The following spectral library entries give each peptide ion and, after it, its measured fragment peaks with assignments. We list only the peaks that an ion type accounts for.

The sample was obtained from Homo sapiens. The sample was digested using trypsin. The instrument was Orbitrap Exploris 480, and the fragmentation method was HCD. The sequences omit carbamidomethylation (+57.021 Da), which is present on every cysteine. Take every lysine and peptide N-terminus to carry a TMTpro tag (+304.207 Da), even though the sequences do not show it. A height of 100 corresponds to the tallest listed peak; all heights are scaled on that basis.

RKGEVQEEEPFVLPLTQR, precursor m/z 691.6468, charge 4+
120.081	5	F immonium
175.119	14	y1
183.149	11	internal LP-CO
211.144	7	internal LP
217.133	15	internal PF-CO
245.128	15	internal PF
307.684	14	y5++
344.196	8	internal PFV
387.198	6	y3-NH3
404.225	12	y3
479.288	6	b7+++
517.309	12	y4
522.303	15	b8+++
565.317	38	b9+++
597.334	15	y5-NH3
597.668	41	b10+++
614.362	100	y5
718.429	10	b7++
727.446	34	y6
782.950	22	b8++
826.514	22	y7
847.471	49	b9++
895.998	16	b10++
969.533	19	b11++
973.583	10	y8
1070.636	14	y9
Confidence in the match: 0.99

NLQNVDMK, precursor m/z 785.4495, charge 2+
305.214	50	cleaved tag
391.262	17	a1
419.257	100	b1
451.320	58	y1
504.346	30	a2
532.341	46	b2
582.360	74	y2
632.404	14	a3
660.400	55	b3
697.387	46	y3
746.448	13	a4
757.416	7	b4-NH3
774.442	65	b4
776.936	10	precursor-NH3++
796.455	22	y4
845.517	14	a5
873.511	34	b5
910.498	25	y5
971.512	12	b6-NH3
988.538	69	b6
1021.536	8	y6-NH3
1038.557	10	y6
1119.577	15	b7
1151.640	10	y7
Confidence in the match: 0.99

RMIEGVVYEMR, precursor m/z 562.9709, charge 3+
112.087	18	R-NH3 immonium
136.076	81	Y immonium
158.092	27	y1-NH3
175.119	74	y1
231.161	14	b1++
289.133	24	y2-NH3
293.113	11	internal YE
306.159	100	y2
435.202	9	y3
446.256	11	b5++
495.789	25	b6++
545.324	28	b7++
575.329	24	b2-NH3
598.265	21	y4
626.856	11	b8++
688.413	8	b3-NH3
691.377	10	b9++
697.334	24	y5
853.423	40	y7
874.476	12	b5-NH3
962.579	11	a6
982.466	27	y8
990.572	12	b6
1089.639	9	b7
1095.554	13	y9
1226.594	26	y10
Confidence in the match: 0.99